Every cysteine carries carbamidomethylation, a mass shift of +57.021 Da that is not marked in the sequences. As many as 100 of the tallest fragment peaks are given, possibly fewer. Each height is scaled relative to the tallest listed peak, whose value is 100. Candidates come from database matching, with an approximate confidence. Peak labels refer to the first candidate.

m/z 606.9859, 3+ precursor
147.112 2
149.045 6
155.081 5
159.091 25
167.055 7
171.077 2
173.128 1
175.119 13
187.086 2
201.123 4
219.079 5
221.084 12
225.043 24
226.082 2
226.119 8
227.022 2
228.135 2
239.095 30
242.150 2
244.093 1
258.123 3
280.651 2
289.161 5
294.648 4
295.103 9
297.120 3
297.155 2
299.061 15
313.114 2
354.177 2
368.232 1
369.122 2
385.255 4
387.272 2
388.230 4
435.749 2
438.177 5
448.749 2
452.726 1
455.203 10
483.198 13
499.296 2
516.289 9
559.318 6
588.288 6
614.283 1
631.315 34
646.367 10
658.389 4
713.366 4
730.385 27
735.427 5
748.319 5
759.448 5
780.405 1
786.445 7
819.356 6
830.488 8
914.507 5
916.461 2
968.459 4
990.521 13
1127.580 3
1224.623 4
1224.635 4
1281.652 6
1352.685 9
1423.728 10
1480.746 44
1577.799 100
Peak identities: y(1) (175.119); PGA internal (226.119); b(3) (242.150); PGAA internal (297.155); PGAAG internal (354.177); y(3)-NH3 (368.232); y(3) (385.255); y(4) (499.296); y(5) (646.367); y(6) (759.448); y(7) (830.488); y(8) (990.521); y(9) (1127.580); y(10) (1224.635); y(11) (1281.652); y(12) (1352.685); y(13) (1423.728); y(14) (1480.746); y(15) (1577.799)
Candidate peptides:
1. AGIPGAAGPHCAIFNPLR (prob. 0.99)
Modifications: only the fixed ones | Monoisotopic mass: 1817.9359 Da | Matched intensity: 41% | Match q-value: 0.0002 | From protein: Eukaryotic translation initiation factor 3 subunit F (eif-3.F, Q18967) | Protein positions: 154-171

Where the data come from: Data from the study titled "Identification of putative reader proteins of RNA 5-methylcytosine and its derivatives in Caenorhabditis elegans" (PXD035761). The sample derives from Caenorhabditis elegans. Experimental condition: material: whole worm lysate, RNA bait pulldown; time: gravid adult; medium: NGM plates with E. coli HB101. The digest was prepared with trypsin. The instrument used was Q Exactive. Note that fragments of known charge are reported as if singly charged.